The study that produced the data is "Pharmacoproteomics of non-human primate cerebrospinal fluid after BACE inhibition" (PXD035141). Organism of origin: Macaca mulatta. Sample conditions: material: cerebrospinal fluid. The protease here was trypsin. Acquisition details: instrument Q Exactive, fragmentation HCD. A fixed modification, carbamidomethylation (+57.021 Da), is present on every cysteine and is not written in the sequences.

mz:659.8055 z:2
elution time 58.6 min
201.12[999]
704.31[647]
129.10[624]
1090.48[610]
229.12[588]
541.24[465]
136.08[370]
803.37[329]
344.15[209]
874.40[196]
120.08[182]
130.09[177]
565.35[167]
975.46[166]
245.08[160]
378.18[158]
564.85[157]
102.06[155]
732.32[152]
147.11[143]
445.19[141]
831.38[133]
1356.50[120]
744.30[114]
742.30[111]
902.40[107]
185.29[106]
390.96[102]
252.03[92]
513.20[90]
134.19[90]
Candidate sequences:
- VEDTAVYYCAK	99%
Elemental formula: C58H87N13O20S | Monoisotopic mass: 1317.5911 Da | Share of listed intensity explained: 78% | Bond coverage: 8 of 10 | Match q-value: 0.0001 | Measured neutral mass: 1317.596 Da | Order taken from the database: V1-E2, C9-A10
Peak annotations:
imm E	102.06
y1-18	129.10
y1-17	130.09
imm Y	136.08
y1	147.11
a2	201.12
b2	229.12
ED internal	245.08
b3	344.15
y3	378.18
b4	445.19
y4	541.24
y5	704.31
y6	803.37
y7	874.40
y8	975.46
y9	1090.48